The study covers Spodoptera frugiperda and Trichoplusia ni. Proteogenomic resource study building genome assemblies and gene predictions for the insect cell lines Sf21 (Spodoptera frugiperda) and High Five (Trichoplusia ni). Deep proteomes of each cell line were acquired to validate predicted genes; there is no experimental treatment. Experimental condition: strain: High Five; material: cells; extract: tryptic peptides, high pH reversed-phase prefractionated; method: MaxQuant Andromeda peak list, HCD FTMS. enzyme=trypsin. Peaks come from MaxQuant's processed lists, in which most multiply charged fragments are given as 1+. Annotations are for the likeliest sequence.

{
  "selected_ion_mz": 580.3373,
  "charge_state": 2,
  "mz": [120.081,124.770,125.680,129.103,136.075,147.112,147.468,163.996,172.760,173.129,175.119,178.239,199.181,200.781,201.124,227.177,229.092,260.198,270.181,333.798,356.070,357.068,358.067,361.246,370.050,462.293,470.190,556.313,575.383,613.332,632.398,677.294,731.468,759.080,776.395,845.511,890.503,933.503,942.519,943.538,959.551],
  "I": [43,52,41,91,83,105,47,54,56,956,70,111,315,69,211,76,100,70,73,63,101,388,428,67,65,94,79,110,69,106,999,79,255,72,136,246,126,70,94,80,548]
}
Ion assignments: y1 (147.112), y2 (260.198), y3 (361.246), y4 (462.293), y5 (575.383), y6 (632.398), y7 (731.468), y8 (845.511), y9 (959.551), b2 (201.124), y1-H2O (129.103), y9-NH3 (942.519), a2 (173.129), internal NN (229.092), internal VGL (270.181)
Peptide call: SLNNVGLTTLK
Certainty: 99%
Monoisotopic mass: 1158.6608 Da
Backbone bonds with an ion: 9 of 10
Peptide ends: one end was not made by the enzyme
Residues whose order the peaks leave open: S1-L2